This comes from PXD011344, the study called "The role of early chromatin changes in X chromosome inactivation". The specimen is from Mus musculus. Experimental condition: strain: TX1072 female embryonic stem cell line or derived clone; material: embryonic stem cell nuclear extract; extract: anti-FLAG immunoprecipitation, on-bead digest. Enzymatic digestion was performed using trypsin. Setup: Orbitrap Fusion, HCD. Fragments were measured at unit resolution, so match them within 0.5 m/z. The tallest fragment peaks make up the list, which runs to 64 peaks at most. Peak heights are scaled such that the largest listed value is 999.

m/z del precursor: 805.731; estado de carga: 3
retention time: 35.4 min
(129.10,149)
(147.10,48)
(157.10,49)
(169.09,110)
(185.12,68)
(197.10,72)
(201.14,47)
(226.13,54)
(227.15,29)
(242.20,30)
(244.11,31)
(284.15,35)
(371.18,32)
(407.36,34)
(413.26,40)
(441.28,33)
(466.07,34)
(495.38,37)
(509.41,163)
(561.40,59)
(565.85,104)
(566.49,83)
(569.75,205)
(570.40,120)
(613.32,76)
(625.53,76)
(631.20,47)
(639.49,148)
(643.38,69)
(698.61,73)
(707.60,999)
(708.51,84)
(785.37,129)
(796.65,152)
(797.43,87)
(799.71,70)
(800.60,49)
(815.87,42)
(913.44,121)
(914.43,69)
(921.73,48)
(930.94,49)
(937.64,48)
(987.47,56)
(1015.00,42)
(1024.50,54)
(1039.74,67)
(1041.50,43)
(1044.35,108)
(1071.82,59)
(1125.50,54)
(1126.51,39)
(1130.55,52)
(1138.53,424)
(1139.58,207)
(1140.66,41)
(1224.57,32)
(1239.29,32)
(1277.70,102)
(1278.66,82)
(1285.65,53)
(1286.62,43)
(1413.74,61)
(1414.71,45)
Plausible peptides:
- SPVEKPHNGALFPQQGDFQYR 99%
Mods: none; Chemical formula: C109H159N31O32; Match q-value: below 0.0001; Source protein: Solute carrier family 35 member E1 (Slc35e1, Q8CD26); Protein positions: 363-383; Precursor neutral mass: 2414.171 Da; Residues the ladder does not order: S1-P2, K5-A10, G16-D17, F18-Q19, Y20-R21
Explained peaks: 1138.53 -> y9 | 1139.58 -> y9 13C | 569.75 -> y9²⁺ | 509.41 -> b10²⁺ | 639.49 -> b12²⁺ | 785.37 -> y6 | 913.44 -> y7 | 565.85 -> b11²⁺ | 1277.70 -> b12 | 1278.66 -> b12 13C | 613.32 -> y4 | 643.38 -> y10²⁺ | 914.43 -> y7 13C | 185.12 -> b2 | 1039.74 -> b19²⁺ | 1024.50 -> y8-NH3 | 1285.65 -> y10 | 1130.55 -> b11 | 1041.50 -> y8 | 1286.62 -> y10 13C | 815.87 -> b15²⁺ | 413.26 -> b4 | 284.15 -> b3